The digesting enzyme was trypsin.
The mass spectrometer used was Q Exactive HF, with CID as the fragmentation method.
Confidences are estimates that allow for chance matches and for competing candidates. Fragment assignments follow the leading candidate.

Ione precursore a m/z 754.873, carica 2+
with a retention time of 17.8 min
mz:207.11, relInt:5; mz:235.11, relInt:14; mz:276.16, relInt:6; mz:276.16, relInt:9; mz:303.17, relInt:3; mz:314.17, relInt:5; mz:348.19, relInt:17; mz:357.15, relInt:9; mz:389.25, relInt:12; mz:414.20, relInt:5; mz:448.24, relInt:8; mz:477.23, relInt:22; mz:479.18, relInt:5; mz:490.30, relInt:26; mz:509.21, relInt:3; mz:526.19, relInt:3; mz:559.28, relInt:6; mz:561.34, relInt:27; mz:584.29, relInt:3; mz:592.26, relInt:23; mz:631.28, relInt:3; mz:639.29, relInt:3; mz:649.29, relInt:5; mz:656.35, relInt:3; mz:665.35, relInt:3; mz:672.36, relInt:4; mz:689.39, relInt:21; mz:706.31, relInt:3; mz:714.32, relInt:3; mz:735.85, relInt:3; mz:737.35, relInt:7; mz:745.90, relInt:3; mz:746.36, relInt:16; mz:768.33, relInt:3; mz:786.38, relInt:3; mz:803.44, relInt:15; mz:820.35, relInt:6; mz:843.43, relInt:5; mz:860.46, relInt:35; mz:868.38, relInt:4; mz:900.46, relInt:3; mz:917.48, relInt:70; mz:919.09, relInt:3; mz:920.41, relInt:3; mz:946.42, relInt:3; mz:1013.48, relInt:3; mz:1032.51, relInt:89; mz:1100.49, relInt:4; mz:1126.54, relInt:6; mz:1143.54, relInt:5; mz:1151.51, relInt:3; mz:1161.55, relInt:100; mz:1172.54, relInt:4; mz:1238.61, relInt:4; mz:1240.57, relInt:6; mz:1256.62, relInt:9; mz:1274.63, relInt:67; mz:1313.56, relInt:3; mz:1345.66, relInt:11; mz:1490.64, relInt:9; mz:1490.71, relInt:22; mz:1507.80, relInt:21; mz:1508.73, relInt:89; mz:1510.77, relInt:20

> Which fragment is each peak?
207.11 [a2]; 235.11 [b2]; 276.16 [y2]; 314.17 [int. AIE]; 348.19 [b3]; 357.15 [int. GGNQ]; 389.25 [y3]; 477.23 [b4]; 490.30 [y4]; 561.34 [y5]; 592.26 [b5]; 631.28 [b6-H2O]; 672.36 [y6-NH3]; 689.39 [y6]; 706.31 [b7]; 746.36 [p-NH3 2+]; 803.44 [y7]; 820.35 [b8]; 843.43 [y8-NH3]; 860.46 [y8]; 900.46 [y9-NH3]; 917.48 [y9]; 1032.51 [y10]; 1143.54 [y11-H2O]; 1161.55 [y11]; 1256.62 [y12-H2O]; 1274.63 [y12]; 1345.66 [y13]; 1508.73 [p]

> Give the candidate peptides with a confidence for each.
- YAIEDGGNQATLTR - 99%

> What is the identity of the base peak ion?
That peak, m/z 1161.55, is y11: the last 11 residues (EDGGNQATLTR), charge 1+.

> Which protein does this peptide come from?
Trichohyalin-like protein 1 (Tchhl1, Q9D3P1), residues 18 to 31.

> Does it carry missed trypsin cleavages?
The peptide contains none.

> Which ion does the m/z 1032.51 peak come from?
That's y10 at m/z 1032.51, in other words the last 10 residues (DGGNQATLTR), charge 1+.